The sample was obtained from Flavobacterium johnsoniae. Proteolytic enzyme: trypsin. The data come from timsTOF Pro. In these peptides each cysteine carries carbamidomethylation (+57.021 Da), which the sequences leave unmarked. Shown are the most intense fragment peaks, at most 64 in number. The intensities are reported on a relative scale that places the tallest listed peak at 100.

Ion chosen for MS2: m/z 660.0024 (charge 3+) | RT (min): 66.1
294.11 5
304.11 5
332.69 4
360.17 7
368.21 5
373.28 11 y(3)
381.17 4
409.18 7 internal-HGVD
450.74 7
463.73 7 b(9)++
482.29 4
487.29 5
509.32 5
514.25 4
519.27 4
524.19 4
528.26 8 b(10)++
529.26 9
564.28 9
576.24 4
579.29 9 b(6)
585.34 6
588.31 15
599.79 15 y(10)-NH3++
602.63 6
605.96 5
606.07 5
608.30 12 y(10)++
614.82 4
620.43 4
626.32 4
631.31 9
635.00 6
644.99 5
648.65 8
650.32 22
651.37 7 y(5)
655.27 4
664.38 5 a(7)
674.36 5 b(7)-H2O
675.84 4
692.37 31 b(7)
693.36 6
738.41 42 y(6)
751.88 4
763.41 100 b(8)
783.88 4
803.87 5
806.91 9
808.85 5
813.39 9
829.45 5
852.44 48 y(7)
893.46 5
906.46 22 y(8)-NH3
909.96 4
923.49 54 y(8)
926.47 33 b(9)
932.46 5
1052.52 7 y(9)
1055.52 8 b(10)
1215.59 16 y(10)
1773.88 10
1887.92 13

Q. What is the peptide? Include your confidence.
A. IGHGVDIAYEANSYDLLK - 99%